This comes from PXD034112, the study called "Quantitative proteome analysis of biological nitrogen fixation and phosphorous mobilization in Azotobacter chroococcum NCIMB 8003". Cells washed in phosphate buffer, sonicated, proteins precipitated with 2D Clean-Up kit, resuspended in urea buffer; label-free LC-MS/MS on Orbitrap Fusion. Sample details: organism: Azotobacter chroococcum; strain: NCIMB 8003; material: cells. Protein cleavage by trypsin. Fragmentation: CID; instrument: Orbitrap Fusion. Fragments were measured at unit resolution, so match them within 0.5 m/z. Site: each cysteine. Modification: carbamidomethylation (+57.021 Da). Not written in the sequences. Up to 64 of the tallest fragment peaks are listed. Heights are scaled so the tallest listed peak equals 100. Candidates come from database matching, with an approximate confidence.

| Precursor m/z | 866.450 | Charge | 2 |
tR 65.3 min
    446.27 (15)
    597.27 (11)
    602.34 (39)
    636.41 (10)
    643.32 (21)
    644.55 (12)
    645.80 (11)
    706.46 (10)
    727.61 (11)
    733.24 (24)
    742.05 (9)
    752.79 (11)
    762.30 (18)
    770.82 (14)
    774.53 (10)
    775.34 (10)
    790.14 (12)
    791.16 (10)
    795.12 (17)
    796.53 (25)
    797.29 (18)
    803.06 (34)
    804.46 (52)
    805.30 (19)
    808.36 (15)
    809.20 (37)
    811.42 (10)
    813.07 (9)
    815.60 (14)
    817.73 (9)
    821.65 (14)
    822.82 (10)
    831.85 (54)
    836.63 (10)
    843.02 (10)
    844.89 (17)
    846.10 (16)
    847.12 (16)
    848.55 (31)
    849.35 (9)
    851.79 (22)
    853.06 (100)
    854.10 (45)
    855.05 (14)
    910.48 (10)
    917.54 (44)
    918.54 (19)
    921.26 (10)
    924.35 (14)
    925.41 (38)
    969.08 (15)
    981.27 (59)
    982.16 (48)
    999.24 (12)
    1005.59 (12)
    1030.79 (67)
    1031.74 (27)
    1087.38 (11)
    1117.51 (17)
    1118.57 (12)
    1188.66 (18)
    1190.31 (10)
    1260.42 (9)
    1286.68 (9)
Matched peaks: 804.46 = y8; 917.54 = y9; 602.34 = y6; 733.24 = y7; 805.30 = y8 M+1; 918.54 = y9 M+1; 1188.66 = y12; 1117.51 = y11; 446.27 = y4; 1118.57 = y11 M+1; 597.27 = b7-H2O; 910.48 = b10-H2O; 1286.68 = b14
Interpretation: AGTENAASIIAMGVAAER, 0.90
Modified residues: none; Chemical formula: C71H122N22O26S; Backbone bonds with an ion: 7 of 17; Precursor neutral mass: 1730.885 Da; Stretches of unproven order: A1-A6, S8-I9, G13-V14, A15-R18